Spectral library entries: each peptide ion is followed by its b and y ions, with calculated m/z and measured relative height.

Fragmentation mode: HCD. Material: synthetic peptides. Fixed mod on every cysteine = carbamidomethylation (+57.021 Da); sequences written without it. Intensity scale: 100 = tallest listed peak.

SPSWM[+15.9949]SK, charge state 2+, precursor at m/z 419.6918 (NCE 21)
147.113 <1> y_1
185.092 <34> b_2
234.145 <2> y_2
272.124 <4> b_3
284.133 <1> y_4++
327.649 <10> y_5++
376.176 <100> y_6++
381.180 <7> y_3
458.203 <1> b_4
567.260 <14> y_4
605.239 <1> b_5
654.292 <63> y_5
692.271 <1> b_6
751.344 <6> y_6

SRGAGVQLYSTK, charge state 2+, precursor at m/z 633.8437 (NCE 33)
147.113 <72> y_1
244.140 <12> b_2
248.160 <65> y_2
264.648 <2> b_6++
301.162 <3> b_3
328.677 <36> b_7++
335.193 <70> y_3
372.199 <3> b_4
385.219 <33> b_8++
429.220 <7> b_5
466.751 <6> b_9++
498.256 <38> y_4
510.267 <8> b_10++
528.289 <30> b_6
590.328 <3> y_11++
611.340 <19> y_5
656.347 <89> b_7
739.398 <9> y_6
769.432 <100> b_8
838.467 <3> y_7
895.488 <6> y_8
932.495 <55> b_9
966.525 <3> y_9
1019.527 <33> b_10
1023.547 <17> y_10
1120.575 <19> b_11

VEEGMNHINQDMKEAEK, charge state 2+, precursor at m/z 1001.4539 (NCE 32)
147.113 <16> y_1
229.118 <45> b_2
276.155 <15> y_2
347.193 <79> y_3
476.235 <65> y_4
604.330 <18> y_5
728.846 <16> y_12++
735.371 <43> y_6
797.325 <81> b_7
822.877 <54> y_14++
828.361 <19> b_14++
850.398 <16> y_7
863.880 <50> b_15++
887.398 <66> y_15++
910.409 <53> b_8
928.401 <55> b_16++
951.920 <12> y_16++
978.456 <12> y_8
1092.499 <100> y_9
1152.510 <17> b_10
1205.583 <39> y_10
1267.537 <17> b_11
1342.642 <21> y_11
1398.578 <22> b_12

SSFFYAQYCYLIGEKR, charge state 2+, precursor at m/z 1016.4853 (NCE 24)
175.119 <26> y_1
303.214 <44> y_2
322.140 <43> b_3
432.257 <10> y_3
469.208 <42> b_4
489.278 <100> y_4
602.362 <33> y_5
632.271 <23> b_5
665.335 <8> y_10++
700.853 <24> y_11++
703.309 <22> b_6
715.446 <25> y_6
782.385 <46> y_12++
831.367 <15> b_7
855.919 <45> y_13++
878.509 <23> y_7
929.453 <35> y_14++
972.969 <4> y_15++
994.430 <20> b_8
1038.540 <64> y_8
1154.461 <6> b_9
1201.603 <82> y_9
1317.525 <3> b_10
1329.662 <66> y_10
1400.699 <76> y_11
1430.609 <10> b_11
1543.693 <10> b_12
1563.762 <37> y_12
1710.831 <6> y_13
1729.757 <4> b_14
1857.852 <1> b_15
1857.899 <1> y_14

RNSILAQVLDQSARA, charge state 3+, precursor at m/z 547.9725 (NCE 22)
236.137 <1> b_4++
246.156 <6> y_2
266.646 <2> y_5++
292.679 <5> b_5++
317.193 <10> y_3
324.159 <4> y_6++
328.198 <31> b_6++
358.183 <1> b_3
380.701 <28> y_7++
392.227 <49> b_7++
404.225 <20> y_4
430.235 <14> y_8++
441.761 <93> b_8++
471.267 <12> b_4
494.265 <8> y_9++
498.303 <20> b_9++
529.783 <3> y_10++
532.284 <26> y_5
555.817 <6> b_10++
584.352 <34> b_5
619.846 <3> b_11++
647.311 <100> y_6
655.389 <25> b_6
663.362 <7> b_12++
698.881 <1> b_13++
760.395 <83> y_7
776.931 <2> b_14++
783.447 <76> b_7
859.463 <29> y_8
882.516 <48> b_8
987.522 <4> y_9
995.600 <4> b_9
1110.627 <1> b_10

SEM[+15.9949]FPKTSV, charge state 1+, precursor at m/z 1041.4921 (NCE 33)
217.082 <8> b_2
306.166 <5> y_3
364.117 <24> b_3
434.261 <10> y_4
511.186 <6> b_4
531.314 <100> y_5
608.238 <3> b_5
678.382 <14> y_6
825.417 <5> y_7
837.381 <7> b_7
924.413 <3> b_8

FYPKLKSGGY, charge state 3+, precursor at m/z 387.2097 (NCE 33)
182.081 <86> y_1
239.103 <28> y_2
296.124 <4> y_3
311.139 <6> b_2
376.719 <18> y_7++
383.156 <15> y_4
425.245 <90> y_8++
461.263 <5> b_8++
506.777 <14> y_9++
511.251 <56> y_5
624.335 <100> y_6
752.430 <83> y_7
849.483 <15> y_8

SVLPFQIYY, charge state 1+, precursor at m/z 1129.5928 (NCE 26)
182.081 <1> y_1
187.108 <2> b_2
300.192 <3> b_3
345.145 <3> y_2
397.245 <4> b_4
544.313 <3> b_5
586.287 <9> y_4
672.372 <37> b_6
733.356 <1> y_5
785.456 <59> b_7
830.408 <100> y_6
943.492 <29> y_7
948.519 <20> b_8

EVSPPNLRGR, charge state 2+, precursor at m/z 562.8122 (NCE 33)
175.119 <36> y_1
229.118 <23> b_2
232.140 <7> y_2
356.714 <8> y_6++
405.241 <100> y_7++
448.757 <84> y_8++
498.291 <74> y_9++
712.421 <21> y_6
809.474 <29> y_7
893.484 <6> b_8
896.506 <24> y_8

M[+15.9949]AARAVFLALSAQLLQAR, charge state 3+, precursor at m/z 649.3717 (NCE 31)
175.119 <39> y_1
246.156 <21> y_2
374.215 <41> y_3
382.200 <28> b_7++
438.742 <73> b_8++
474.260 <79> b_9++
487.299 <80> y_4
530.802 <19> b_10++
574.318 <14> b_11++
600.383 <47> y_5
616.324 <24> b_6
673.866 <10> b_13++
728.441 <62> y_6
730.408 <16> b_14++
763.392 <68> b_7
799.478 <48> y_7
876.476 <54> b_8
886.498 <92> b_17++
886.510 <92> y_8
947.513 <100> b_9
999.595 <24> y_9
1060.597 <21> b_10
1070.632 <14> y_10

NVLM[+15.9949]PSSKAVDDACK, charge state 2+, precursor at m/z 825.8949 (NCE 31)
147.113 <10> y_1
214.119 <39> b_2
307.143 <9> y_2
327.203 <47> b_3
378.181 <10> y_3
474.238 <24> b_4
493.208 <10> y_4
589.280 <22> y_11++
608.234 <10> y_5
662.797 <18> y_12++
719.339 <30> y_13++
778.340 <7> y_7
906.435 <9> y_8
993.467 <5> y_9
1158.582 <7> b_11
1177.552 <100> y_11
1273.609 <5> b_12
1324.587 <13> y_12